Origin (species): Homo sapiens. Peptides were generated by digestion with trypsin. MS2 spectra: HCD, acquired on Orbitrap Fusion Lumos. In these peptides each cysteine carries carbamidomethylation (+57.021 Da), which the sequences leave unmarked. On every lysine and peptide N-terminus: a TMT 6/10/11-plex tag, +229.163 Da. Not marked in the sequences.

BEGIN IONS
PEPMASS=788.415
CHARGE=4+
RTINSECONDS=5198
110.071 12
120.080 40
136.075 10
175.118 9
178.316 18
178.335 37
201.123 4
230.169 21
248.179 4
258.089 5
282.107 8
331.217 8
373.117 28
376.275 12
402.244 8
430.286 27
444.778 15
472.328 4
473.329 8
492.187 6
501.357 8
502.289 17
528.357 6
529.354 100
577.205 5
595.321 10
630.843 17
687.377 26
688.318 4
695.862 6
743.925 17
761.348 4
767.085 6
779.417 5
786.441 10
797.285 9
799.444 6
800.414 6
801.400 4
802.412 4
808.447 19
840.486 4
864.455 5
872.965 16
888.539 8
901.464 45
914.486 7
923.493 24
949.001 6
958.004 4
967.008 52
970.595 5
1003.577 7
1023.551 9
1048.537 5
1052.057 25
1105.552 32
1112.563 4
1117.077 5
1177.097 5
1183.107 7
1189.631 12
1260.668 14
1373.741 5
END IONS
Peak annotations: 529.354 (b3), 967.008 (y15++), 901.464 (b6), 120.080 (imm. F), 1105.552 (b8), 373.117 (internal-PCD), 430.286 (b2), 687.377 (y10++), 1052.057 (y17++), 923.493 (y14++), 230.169 (cleaved tag), 808.447 (y12++), 502.289 (y6++), 743.925 (y11++), 630.843 (y9++), 872.965 (y13++), 444.778 (y5++), 1260.668 (y9), 1189.631 (y8), 595.321 (y8++), 786.441 (b5), 1023.551 (y16++), 175.118 (y1), 501.357 (a3), 331.217 (b1), 888.539 (y5), 402.244 (y3), 1183.107 (y19++), 914.486 (y14-H2O++), 1003.577 (y6), 799.444 (y12-H2O++), 1373.741 (y10), 864.455 (y13-NH3++), 1117.077 (y18-NH3++), 1048.537 (b7), 577.205 (internal-PCDFG), 258.089 (internal-PC), 958.004 (y15-H2O++), 201.123 (internal-LS)
Candidate peptides:
* TVVPCDFGLSTEEILAADDKELNR: almost certain, 99%
Modifications: only the fixed ones | Calculated monoisotopic mass: 3149.6320 Da | Backbone bonds with an ion: 19 of 23 | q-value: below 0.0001 | Protein match: Protein KRI1 homolog (KRI1, Q8N9T8) | Protein's organism: Homo sapiens | Neutral mass: 3149.631 Da | Order not shown by the fragments: P4-C5, A17-D18, K20-E21, L22-N23